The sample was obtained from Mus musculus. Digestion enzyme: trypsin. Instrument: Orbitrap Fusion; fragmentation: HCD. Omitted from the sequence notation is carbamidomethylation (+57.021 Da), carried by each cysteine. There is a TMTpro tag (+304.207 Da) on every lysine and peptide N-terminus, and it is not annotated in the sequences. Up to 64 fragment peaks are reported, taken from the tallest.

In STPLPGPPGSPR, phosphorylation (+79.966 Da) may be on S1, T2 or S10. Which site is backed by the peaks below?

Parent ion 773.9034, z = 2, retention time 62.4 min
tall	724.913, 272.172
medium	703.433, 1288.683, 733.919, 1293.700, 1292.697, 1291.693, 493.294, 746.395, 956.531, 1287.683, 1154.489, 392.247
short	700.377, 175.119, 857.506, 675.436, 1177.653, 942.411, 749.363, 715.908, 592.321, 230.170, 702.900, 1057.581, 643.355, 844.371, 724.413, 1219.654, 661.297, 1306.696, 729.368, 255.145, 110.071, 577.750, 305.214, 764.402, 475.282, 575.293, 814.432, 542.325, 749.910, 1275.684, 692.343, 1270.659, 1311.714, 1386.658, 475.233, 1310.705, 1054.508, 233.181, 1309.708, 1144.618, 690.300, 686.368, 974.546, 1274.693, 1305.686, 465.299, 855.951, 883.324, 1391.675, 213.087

The modification must be on S10, not on T2, to fit b2 at 493.294, b4 at 703.433 and b6 at 857.506. Putting the modification on S10 matches b1 at 392.247, b2 at 493.294 and b4 at 703.433; putting it on S1 does not. Answer: S10 (STPLPGPPGS[Phospho]PR).

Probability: 0.99
Fragment ions:
724.913	precursor-98^2
272.172	y2
703.433	b4
493.294	b2
746.395	y8-98
956.531	y10-98
392.247	b1
175.119	y1
857.506	b6
675.436	a4
1177.653	b10-98
592.321	y6-98
1057.581	y11-98
844.371	y8
255.145	y2-17
305.214	intact tag
475.282	b2-18
1054.508	y10
690.300	y6
465.299	a2